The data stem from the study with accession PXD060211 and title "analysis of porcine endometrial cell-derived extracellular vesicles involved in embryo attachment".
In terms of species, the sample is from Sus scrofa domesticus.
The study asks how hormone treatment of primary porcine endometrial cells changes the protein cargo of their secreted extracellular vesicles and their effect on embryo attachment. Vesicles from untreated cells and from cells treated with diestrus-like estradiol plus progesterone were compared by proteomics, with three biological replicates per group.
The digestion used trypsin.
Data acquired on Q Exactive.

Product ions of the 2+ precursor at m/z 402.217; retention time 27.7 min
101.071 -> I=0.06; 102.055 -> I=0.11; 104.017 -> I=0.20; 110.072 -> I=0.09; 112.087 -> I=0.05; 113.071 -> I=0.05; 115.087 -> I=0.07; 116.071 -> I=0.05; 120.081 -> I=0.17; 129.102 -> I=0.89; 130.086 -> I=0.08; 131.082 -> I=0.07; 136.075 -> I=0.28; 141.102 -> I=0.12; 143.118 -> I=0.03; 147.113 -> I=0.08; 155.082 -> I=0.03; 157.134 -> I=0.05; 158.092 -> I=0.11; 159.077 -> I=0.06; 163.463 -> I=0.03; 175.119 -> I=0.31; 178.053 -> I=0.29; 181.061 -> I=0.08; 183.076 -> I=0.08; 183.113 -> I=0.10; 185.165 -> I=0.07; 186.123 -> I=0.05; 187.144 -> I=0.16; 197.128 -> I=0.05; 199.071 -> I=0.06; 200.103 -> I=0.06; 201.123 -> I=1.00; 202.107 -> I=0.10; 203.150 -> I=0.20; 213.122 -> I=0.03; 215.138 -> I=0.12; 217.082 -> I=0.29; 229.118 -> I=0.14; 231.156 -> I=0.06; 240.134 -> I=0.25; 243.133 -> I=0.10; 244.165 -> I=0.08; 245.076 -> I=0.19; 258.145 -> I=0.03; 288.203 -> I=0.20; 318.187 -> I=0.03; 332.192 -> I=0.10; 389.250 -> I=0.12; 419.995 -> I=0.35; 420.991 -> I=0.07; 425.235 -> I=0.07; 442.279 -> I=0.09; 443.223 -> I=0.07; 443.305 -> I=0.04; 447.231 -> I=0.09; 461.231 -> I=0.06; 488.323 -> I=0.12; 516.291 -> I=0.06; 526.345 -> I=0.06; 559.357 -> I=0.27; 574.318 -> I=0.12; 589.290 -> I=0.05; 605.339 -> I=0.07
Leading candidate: DEAVTLR [0.98]
Mods: none | Elemental formula: C33H58N10O13 | Calculated monoisotopic mass: 802.4185 Da | Explained intensity: 20% | Cleavages seen: 5 of 6 | Measured neutral mass: 802.419 Da | Termini: one end was not made by the enzyme | Residues the ladder does not order: D1-E2
Peak labels:
102.055 imm. E
112.087 imm. R-NH3
158.092 y1-NH3
175.119 y1
217.082 a2
245.076 b2
288.203 y2
389.250 y3
488.323 y4
559.357 y5